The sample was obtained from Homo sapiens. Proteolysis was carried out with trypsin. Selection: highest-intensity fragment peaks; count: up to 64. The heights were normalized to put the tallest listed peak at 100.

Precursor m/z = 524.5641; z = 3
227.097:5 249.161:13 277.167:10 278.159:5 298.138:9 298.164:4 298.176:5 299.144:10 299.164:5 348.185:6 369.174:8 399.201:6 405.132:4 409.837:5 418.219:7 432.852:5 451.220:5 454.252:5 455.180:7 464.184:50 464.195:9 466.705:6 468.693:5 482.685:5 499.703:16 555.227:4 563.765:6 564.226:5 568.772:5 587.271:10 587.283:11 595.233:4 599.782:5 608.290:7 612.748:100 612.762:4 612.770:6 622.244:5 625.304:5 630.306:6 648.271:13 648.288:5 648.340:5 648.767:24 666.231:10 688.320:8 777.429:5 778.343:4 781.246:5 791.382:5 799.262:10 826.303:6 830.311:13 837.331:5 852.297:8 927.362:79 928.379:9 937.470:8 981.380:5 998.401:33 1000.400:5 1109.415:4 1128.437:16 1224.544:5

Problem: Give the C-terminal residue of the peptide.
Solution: Lysine, K.

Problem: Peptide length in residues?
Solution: 13 residues.

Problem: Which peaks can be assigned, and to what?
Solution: 399.201 (y3 +HDK), 587.283 (y5 +TS), 830.311 (y6 +Y[Phospho]), 927.362 (y7 +P), 464.184 (y7²⁺), 998.401 (y8 +A), 499.703 (y8²⁺), 564.226 (y9²⁺ +E), 612.748 (y10²⁺ +P), 648.271 (y11²⁺ +A), 455.180 (y7-H2O²⁺), 981.380 (y8-NH3), 555.227 (y9-H2O²⁺), 249.161 (a2), 298.138 (internal APE), 666.231 (internal PY[Phospho]TSH)

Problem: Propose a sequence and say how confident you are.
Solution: IYAPEAPY[Phospho]TSHDK
Confidence: 99%

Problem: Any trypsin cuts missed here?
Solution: No missed sites.